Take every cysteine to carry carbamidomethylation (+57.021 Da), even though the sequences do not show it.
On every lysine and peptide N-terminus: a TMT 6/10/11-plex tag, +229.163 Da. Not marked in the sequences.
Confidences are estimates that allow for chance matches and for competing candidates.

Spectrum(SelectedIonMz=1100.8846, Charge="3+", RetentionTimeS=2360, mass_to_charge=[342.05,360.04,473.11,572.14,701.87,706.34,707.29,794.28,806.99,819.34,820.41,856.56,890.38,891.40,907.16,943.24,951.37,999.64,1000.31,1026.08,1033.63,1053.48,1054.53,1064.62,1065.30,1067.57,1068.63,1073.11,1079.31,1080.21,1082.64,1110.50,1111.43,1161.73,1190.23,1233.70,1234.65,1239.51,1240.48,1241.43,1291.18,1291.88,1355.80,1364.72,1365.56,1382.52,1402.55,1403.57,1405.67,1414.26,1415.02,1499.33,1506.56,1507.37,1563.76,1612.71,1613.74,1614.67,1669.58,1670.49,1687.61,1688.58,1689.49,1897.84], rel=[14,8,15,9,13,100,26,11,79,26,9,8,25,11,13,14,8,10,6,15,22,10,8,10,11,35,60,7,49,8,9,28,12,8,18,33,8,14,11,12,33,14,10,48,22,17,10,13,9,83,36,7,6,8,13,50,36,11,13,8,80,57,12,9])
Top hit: EISFDTM[Dioxidation]QQELQIGADDVEAFVIDAVR (0.35); DNSNLYMVMEYVPGGEMFSHLRRIGR (0.20)
More than one peptide fits the precursor and some of the fragments.
Observed mass: 3299.632 Da
Assignments (top candidate):
- 819.34: y7
- 890.38: y8
- 1233.70: y11
- 1190.23: y21++
- 706.34: b4
- 856.56: b12++
- 1241.43: b20++
- 1364.72: b22++
- 1563.76: b26++
- 1355.80: b22-H2O++
- 707.29: b4 iso1
- 820.41: y7 iso1
- 891.40: y8 iso1
- 1234.65: y11 iso1

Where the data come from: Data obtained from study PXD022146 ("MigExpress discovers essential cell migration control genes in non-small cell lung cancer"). In terms of species, the sample is from Homo sapiens. Digestion was done with trypsin. The spectra come from Orbitrap Fusion Lumos, and fragmentation was by CID. Fragment tolerance: 0.5 m/z.